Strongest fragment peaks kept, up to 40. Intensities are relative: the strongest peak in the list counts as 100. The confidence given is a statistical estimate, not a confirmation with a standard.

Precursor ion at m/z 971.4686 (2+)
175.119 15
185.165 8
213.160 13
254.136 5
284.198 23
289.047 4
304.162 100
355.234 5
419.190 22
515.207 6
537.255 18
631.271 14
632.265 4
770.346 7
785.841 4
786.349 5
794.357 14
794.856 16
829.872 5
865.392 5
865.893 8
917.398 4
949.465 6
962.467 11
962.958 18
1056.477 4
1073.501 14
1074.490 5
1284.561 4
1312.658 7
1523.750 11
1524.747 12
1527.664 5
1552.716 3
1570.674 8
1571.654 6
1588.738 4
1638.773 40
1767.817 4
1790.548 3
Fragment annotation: 175.119 y1 +R, 304.162 y2 +E, 419.190 y3 +D, 631.271 y5 +PD, 1073.501 y9, 537.255 y9 2+, 794.357 y14 2+, 829.872 y15 2+ +A, 865.392 y16 2+ +A, 213.160 b2 +LV, 284.198 b3 +A, 355.234 b4 +A, 1523.750 b15, 1638.773 b16 +D, 1767.817 b17 +E, 770.346 y6-NH3, 1056.477 y9-NH3, 1570.674 y14-NH3, 785.841 y14-NH3 2+, 185.165 a2, 962.467 parent-H2O 2+, 962.958 parent-NH3 2+, 515.207 int(PNSTD), 786.349 y14-NH3 2+ 13C, 794.856 y14 2+ 13C, 865.893 y16 2+ 13C, 1524.747 b15 13C
Match: LVAAPNSTDNATRPDDER (prob. 0.90)
Chemical formula: C78H128N26O32 | Monoisotopic mass: 1940.9188 Da | Precursor error: +2.0 ppm | Matched intensity: 87% | Backbone bonds with an ion: 8 of 17 | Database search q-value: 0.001 | Taxon: Drosophila melanogaster | Precursor neutral mass: 1940.923 Da | Residues whose order the peaks leave open: L1-V2, P5-D9, N10-R13, P14-D15

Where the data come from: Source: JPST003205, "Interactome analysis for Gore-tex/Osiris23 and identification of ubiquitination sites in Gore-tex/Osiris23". The sample under study is from Drosophila melanogaster. Sample conditions: strain: Schneider 2 (S2) cells; material: cultured cells; medium: Sf-900II serum-free medium. Enzyme used for proteolysis: trypsin.